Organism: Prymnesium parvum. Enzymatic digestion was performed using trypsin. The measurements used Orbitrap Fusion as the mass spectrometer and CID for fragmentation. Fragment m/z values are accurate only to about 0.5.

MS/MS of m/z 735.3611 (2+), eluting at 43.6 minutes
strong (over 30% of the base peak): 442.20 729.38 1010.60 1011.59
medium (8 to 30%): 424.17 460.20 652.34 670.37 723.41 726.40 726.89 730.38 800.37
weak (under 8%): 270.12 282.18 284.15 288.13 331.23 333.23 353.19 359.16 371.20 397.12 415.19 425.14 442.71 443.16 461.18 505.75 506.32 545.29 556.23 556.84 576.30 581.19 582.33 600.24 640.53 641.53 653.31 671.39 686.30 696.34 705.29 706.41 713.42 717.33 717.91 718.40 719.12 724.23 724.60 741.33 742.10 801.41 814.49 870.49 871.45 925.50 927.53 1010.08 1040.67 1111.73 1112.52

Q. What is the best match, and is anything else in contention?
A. ASEATPLAPSPDTGR (99%)

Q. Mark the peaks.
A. 333.23 = y3+, 545.29 = y5+, 729.38 = y7+, 800.37 = y8+, 1010.60 = y10+, 505.75 = y10++, 1111.73 = y11+, 288.13 = b3+, 359.16 = b4+, 460.20 = b5+, 670.37 = b7+, 741.33 = b8+, 925.50 = b10+, 270.12 = b3-H2O+, 442.20 = b5-H2O+, 652.34 = b7-H2O+, 723.41 = b8-H2O+, 331.23 = a4+, 713.42 = a8+, 726.40 = precursor-H2O++, 461.18 = b5+ M+1, 653.31 = b7-H2O+ M+1, 671.39 = b7+ M+1, 724.23 = b8-H2O+ M+1, 730.38 = y7+ M+1, 801.41 = y8+ M+1, 1011.59 = y10+ M+1

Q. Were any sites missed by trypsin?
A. There are none.

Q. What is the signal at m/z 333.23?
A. The identity of the m/z 333.23 peak is y3+: the last 3 residues (TGR), charge 1+.